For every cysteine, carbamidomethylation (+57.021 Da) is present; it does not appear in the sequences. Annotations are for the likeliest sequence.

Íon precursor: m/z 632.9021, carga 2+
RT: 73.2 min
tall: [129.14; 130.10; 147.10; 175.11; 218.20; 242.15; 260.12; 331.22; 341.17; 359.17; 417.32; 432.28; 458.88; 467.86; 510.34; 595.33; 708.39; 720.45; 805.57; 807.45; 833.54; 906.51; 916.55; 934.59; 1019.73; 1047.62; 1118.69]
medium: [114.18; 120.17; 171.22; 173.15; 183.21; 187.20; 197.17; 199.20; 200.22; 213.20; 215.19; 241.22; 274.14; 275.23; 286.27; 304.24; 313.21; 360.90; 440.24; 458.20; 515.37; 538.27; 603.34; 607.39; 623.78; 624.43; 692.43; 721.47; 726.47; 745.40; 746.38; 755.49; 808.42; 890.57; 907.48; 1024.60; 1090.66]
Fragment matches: 147.10 [y1 +K], 218.20 [y2 +A], 331.22 [y3 +L], 432.28 [y4 +T], 755.49 [y7 +PLI], 183.21 [b1 +(+26.02)-R], 510.34 [b4 +VVE], 607.39 [b5 +P], 304.24 [b5++], 720.45 [b6 +L], 360.90 [b6++], 833.54 [b7 +I], 417.32 [b7++], 934.59 [b8 +T], 467.86 [b8++], 1047.62 [b9 +L], 1118.69 [b10 +A], 129.14 [y1-H2O], 200.22 [y2-H2O], 313.21 [y3-H2O], 916.55 [b8-H2O], 692.43 [a6], 805.57 [a7], 1090.66 [a10], 623.78 [prec-H2O++], 721.47 [b6 isotope]
Peptide call: (+26.02)-RVVEPLITLAK
Est. probability: 60%
Could also be: something unlisted [40%]
Measured neutral mass: 1263.790 Da

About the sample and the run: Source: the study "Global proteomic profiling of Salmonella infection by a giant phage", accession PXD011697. Experimental condition: organism: Salmonella enterica serovar Typhimurium; material: cells; medium: M9CA medium with glucose. Proteolysis: trypsin. Tandem mass spectra were obtained on Orbitrap Fusion Lumos. Fragment tolerance: 0.5 m/z.